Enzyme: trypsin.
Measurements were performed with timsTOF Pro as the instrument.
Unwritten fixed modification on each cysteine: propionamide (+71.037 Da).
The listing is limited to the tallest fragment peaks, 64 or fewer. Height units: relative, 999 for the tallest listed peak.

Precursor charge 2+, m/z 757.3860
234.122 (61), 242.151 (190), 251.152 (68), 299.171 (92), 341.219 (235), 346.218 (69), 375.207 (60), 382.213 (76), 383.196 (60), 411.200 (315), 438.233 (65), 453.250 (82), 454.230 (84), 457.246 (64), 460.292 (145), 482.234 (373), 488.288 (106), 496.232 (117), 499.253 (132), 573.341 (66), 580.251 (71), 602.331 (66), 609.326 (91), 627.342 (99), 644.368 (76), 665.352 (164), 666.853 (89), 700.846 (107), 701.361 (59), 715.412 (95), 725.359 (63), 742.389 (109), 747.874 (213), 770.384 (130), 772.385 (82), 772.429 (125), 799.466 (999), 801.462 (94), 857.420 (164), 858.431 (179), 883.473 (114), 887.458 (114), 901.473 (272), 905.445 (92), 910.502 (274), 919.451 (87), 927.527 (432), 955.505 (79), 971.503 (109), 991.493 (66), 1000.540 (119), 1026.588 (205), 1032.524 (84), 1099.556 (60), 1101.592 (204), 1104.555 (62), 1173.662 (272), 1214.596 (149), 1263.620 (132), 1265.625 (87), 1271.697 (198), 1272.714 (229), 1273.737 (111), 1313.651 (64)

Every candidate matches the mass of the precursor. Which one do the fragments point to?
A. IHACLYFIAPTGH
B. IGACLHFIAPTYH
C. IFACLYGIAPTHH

Candidate A, IHACLYFIAPTGH. Match counts for b and y ions: 12 for A, 3 for B and 1 for C.

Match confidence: 99%
Peaks accounted for: 251.152 = b2; 411.200 = y4; 482.234 = y5; 496.232 = b4; 609.326 = b5; 700.846 = y12^2; 742.389 = y7; 772.385 = b6; 887.458 = y8-H2O; 905.445 = y8; 919.451 = b7; 1000.540 = y9-H2O; 1032.524 = b8; 1263.620 = y11